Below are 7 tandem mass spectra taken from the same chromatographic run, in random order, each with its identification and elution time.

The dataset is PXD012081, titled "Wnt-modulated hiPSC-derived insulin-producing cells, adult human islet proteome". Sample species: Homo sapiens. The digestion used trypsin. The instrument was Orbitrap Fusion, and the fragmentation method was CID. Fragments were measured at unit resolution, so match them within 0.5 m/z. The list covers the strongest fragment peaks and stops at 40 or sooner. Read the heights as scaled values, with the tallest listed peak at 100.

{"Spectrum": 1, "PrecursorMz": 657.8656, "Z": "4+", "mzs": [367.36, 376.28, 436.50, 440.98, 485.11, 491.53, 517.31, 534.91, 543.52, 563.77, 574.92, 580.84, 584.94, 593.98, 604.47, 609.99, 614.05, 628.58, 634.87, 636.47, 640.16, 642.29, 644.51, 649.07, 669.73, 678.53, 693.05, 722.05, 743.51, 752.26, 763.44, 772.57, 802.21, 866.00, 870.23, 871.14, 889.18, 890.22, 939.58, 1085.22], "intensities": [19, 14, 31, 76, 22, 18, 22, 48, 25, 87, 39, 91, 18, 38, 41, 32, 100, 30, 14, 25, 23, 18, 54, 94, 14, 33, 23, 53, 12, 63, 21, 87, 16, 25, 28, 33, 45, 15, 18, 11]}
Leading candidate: (tmt)-SAESPTSPVTSETGSTFK(tmt)K(tmt)
Probability: 99%
Alternative assignments: none in contention
Interpreted peaks: 367.36 -> y2++ | 376.28 -> y1+ | 440.98 -> y3++ | 491.53 -> y4++ | 517.31 -> b3+ | 543.52 -> b9++ | 580.84 -> y12+++ | 584.94 -> b10-H2O++ | 593.98 -> b10++ | 604.47 -> b4+ | 609.99 -> y13+++ | 614.05 -> y7++ | 628.58 -> b11-H2O++ | 678.53 -> y8++ | 693.05 -> b12-H2O++ | 722.05 -> y9++ | 743.51 -> b13-H2O++ | 752.26 -> b13++ | 763.44 -> y10-H2O++ | 772.57 -> y10++ | 866.00 -> b16-H2O++ | 939.58 -> b17-H2O++
Retention time: 74.5 min

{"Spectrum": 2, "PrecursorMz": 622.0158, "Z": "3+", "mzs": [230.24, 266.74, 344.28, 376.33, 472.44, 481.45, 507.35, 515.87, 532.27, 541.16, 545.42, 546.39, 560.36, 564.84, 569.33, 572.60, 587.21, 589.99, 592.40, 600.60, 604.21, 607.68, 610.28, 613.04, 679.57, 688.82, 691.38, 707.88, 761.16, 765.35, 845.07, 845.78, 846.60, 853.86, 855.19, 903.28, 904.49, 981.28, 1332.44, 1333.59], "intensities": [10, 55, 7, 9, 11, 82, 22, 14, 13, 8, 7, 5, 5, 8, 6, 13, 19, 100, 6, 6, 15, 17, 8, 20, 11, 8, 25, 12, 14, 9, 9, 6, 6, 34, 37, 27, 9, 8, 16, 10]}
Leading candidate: (tmt)-NYLAPDATAADK(tmt)R
Probability: 99%
Alternative assignments: none in contention
Interpreted peaks: 266.74 -> y2++ | 344.28 -> b1+ | 472.44 -> y7-H2O++ | 481.45 -> y7++ | 507.35 -> b2+ | 532.27 -> y2+ | 564.84 -> b9-H2O++ | 587.21 -> y9++ | 592.40 -> a3+ | 679.57 -> y11++ | 691.38 -> b4+ | 761.16 -> y12++ | 845.78 -> b12++ | 903.28 -> b6+ | 1332.44 -> b11+ | 1333.59 -> b11+ M+1
Retention time: 48.5 min

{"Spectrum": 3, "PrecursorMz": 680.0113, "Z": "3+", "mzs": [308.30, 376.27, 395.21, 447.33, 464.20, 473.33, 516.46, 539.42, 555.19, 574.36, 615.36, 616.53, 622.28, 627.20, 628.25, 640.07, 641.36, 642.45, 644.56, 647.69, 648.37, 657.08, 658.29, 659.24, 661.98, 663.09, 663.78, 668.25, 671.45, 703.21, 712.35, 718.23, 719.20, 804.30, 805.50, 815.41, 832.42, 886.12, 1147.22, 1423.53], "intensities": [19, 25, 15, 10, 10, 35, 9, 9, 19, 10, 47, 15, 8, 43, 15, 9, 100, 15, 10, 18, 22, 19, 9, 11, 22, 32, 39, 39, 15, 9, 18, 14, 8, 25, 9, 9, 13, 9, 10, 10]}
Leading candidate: (tmt)-ESWAEEADFEPAAK(tmt)
Probability: 99%
Alternative assignments: none in contention
Interpreted peaks: 308.30 -> y4++ | 376.27 -> y1+ | 447.33 -> y2+ | 539.42 -> y8++ | 574.36 -> b8++ | 615.36 -> y4+ | 616.53 -> y4+ M+1 | 647.69 -> b9++ | 668.25 -> y10++ | 703.21 -> b4+ or b10-H2O++ | 712.35 -> b10++ | 832.42 -> b5+ | 1423.53 -> b10+
Retention time: 110.3 min

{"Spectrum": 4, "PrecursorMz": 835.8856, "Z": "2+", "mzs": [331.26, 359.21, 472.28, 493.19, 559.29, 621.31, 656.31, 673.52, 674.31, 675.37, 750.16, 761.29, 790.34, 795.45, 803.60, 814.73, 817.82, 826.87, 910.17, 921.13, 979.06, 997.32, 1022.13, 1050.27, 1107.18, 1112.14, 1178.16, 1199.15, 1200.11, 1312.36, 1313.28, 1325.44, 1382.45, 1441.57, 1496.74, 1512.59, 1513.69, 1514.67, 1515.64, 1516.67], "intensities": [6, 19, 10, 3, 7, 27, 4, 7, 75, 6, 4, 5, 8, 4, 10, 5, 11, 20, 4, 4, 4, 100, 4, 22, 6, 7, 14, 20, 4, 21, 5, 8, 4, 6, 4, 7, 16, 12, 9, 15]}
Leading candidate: (tmt)-ELSDSC(cam)EGAFGGGR
Probability: 99%
Alternative assignments: none in contention
Interpreted peaks: 331.26 -> a1+ | 359.21 -> b1+ | 472.28 -> b2+ | 493.19 -> y5+ | 559.29 -> b3+ | 621.31 -> y7+ | 656.31 -> b4-H2O+ | 674.31 -> b4+ | 675.37 -> b4+ M+1 | 750.16 -> y8+ | 761.29 -> b5+ | 826.87 -> parent-H2O++ | 910.17 -> y9+ | 921.13 -> b6+ | 997.32 -> y10+ | 1050.27 -> b7+ | 1107.18 -> b8+ | 1112.14 -> y11+ | 1178.16 -> b9+ | 1199.15 -> y12+ | 1200.11 -> y12+ M+1 | 1312.36 -> y13+ | 1313.28 -> y13+ M+1 | 1325.44 -> b10+ | 1382.45 -> b11+ | 1496.74 -> b13+
Retention time: 41.9 min

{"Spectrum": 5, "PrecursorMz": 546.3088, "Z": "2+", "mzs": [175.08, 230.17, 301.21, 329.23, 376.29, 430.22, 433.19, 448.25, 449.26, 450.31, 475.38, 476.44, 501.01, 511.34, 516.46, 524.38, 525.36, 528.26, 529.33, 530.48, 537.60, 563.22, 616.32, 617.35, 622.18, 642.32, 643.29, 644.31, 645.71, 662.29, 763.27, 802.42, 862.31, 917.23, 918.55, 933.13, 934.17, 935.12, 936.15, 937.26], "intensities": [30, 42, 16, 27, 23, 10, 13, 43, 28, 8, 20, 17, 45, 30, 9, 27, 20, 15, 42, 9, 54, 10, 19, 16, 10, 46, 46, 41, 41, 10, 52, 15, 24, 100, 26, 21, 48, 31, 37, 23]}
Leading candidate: (tmt)-VTVLC(cam)DR
Probability: 99%
Alternative assignments: none in contention
Interpreted peaks: 175.08 -> y1+ | 301.21 -> a1+ | 329.23 -> b1+ | 430.22 -> b2+ | 433.19 -> y3-NH3+ | 511.34 -> b3-H2O+ | 529.33 -> b3+ | 530.48 -> b3+ M+1 | 537.60 -> parent-H2O++ | 563.22 -> y4+ | 642.32 -> b4+ | 662.29 -> y5+ | 763.27 -> y6+ | 802.42 -> b5+
Retention time: 44.1 min

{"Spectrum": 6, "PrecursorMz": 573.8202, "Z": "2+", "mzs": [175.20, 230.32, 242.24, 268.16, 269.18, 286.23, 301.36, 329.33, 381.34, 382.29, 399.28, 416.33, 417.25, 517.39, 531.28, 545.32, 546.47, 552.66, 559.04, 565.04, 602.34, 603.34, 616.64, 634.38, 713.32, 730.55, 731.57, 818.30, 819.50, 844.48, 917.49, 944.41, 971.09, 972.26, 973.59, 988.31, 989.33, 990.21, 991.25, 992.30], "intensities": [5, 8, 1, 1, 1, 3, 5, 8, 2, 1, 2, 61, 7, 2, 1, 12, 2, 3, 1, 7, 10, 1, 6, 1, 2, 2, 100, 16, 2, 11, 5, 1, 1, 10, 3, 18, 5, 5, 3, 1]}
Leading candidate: (tmt)-VSEADIQR
Probability: 99%
Alternative assignments: none in contention
Interpreted peaks: 175.20 -> y1+ | 286.23 -> y2-NH3+ | 301.36 -> a1+ | 329.33 -> b1+ | 416.33 -> y3+ or b2+ | 517.39 -> a3+ | 545.32 -> b3+ | 546.47 -> b3+ M+1 | 565.04 -> parent-H2O++ | 602.34 -> y5+ | 603.34 -> y5+ M+1 | 731.57 -> y6+ | 818.30 -> y7+ | 844.48 -> b6+
Retention time: 27.9 min

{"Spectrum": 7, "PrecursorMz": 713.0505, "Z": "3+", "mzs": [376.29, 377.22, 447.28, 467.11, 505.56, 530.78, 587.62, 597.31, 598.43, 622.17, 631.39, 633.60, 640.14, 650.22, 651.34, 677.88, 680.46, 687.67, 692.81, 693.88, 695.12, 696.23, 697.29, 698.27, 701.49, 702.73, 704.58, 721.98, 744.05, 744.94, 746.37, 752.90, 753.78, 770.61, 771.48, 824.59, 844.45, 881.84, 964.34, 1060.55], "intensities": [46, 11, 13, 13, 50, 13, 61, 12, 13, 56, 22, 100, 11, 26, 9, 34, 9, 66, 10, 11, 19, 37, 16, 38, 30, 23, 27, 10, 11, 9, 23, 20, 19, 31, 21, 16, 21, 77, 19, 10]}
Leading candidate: (tmt)-EGSFPQGQLSMLQEK(tmt)
Probability: 99%
Alternative assignments: none in contention
Interpreted peaks: 376.29 -> y1+ | 377.22 -> y1+ M+1 | 467.11 -> b7++ | 505.56 -> y2+ | 587.62 -> b9++ | 633.60 -> y3+ | 650.22 -> b4+ | 651.34 -> b4+ M+1 | 696.23 -> b11++ or y10++ | 746.37 -> y4+ | 752.90 -> b12++ | 881.84 -> b14++ | 964.34 -> y6+ | 1060.55 -> b8+
Retention time: 132.6 min